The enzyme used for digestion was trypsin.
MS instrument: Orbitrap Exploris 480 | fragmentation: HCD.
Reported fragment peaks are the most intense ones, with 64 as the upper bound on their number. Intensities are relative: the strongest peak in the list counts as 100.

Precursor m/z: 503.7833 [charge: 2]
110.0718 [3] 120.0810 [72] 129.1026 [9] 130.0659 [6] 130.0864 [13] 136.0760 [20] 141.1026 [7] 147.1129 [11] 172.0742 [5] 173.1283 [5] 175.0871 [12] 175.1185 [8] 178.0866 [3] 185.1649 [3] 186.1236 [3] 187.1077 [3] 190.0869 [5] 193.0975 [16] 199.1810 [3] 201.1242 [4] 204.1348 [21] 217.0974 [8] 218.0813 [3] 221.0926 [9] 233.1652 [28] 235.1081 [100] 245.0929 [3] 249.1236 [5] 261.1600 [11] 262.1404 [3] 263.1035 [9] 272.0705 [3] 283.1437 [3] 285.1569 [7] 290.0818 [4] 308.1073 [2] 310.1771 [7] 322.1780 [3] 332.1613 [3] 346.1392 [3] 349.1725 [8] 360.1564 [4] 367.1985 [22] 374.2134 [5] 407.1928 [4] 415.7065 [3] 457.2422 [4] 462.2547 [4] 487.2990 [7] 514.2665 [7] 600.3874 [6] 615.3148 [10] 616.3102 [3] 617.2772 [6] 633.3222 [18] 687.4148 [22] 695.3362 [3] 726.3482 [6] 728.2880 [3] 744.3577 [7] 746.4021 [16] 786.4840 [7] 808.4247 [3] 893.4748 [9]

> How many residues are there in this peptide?
Length: 9 residues.

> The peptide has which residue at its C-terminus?
Lysine, K.

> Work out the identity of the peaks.
120.0810 [F immonium]; 233.1652 [a2]; 633.3222 [y6]; 746.4021 [y7]; 130.0864 [y1-NH3]; 147.1129 [y1]; 261.1600 [b2]; 615.3148 [y6-H2O]; 893.4748 [y8]; 129.1026 [y1-H2O]; 349.1725 [y3]; 285.1569 [int(IGN)]; 462.2547 [y4]; 262.1404 [y2]

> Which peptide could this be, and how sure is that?
1. IFIGNLSDK | near certain
Probable second peptide in the scan: GYVSLLAQR [z=2] - 175.1185 [y1]; 221.0926 [b2]; 374.2134 [y3]; 407.1928 [b4]; 487.2990 [y4]; 600.3874 [y5]; 687.4148 [y6]; 786.4840 [y7]